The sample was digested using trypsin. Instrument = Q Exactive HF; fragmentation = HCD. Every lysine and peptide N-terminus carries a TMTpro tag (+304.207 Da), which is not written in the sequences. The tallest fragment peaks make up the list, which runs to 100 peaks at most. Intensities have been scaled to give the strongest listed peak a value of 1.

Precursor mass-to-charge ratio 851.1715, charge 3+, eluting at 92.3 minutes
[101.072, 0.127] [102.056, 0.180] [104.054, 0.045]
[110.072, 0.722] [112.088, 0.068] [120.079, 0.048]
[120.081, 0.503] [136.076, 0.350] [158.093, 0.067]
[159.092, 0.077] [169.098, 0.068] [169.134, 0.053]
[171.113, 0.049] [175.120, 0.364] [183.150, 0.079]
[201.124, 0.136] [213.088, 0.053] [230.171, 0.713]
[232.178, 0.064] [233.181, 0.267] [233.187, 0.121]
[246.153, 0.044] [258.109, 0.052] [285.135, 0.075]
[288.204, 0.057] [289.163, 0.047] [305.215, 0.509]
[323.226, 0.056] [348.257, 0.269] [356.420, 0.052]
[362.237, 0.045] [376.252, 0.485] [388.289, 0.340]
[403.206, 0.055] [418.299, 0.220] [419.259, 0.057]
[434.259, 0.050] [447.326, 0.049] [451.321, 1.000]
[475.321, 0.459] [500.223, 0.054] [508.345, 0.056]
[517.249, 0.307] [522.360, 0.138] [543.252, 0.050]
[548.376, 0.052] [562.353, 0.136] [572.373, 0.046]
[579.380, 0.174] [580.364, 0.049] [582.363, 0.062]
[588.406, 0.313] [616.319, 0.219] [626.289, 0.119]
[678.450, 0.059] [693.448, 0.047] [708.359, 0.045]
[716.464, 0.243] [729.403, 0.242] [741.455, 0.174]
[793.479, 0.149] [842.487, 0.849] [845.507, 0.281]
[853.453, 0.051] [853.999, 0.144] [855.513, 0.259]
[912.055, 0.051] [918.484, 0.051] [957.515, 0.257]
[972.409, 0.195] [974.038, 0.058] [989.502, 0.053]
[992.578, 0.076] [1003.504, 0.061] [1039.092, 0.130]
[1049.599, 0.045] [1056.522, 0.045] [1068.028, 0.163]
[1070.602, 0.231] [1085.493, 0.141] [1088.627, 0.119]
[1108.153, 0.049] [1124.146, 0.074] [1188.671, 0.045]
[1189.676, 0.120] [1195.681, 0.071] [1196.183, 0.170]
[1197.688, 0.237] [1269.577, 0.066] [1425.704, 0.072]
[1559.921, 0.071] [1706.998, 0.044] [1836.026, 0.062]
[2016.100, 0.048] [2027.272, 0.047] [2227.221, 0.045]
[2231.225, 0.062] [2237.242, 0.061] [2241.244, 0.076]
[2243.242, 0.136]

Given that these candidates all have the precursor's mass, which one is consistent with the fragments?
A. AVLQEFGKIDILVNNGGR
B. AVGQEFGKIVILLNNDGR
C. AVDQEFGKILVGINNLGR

Answer: A

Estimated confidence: 99%
Ions assigned: 101.072: immonium Q, 102.056: immonium E, 112.088: immonium R-NH3, 120.081: immonium F, 158.093: y1-NH3+, 175.120: y1+, 258.109: internal-QE, 289.163: y3+, 305.215: tag ion, 348.257: a1+, 376.252: b1+, 403.206: y4+, 447.326: a2+, 475.321: b2+, 500.223: y5-NH3+, 517.249: y5+, 588.406: b3+, 616.319: y6+, 716.464: b4+, 729.403: y7+, 741.455: b8++, 842.487: y8+, 845.507: b5+, 853.999: y13++, 855.513: b10++, 912.055: b11++, 957.515: y9+, 974.038: y15-NH3++, 992.578: b6+, 1039.092: y16++, 1049.599: b7+, 1070.602: y10+, 1088.627: y17++, 1559.921: y12+, 1706.998: y13+, 1836.026: y14+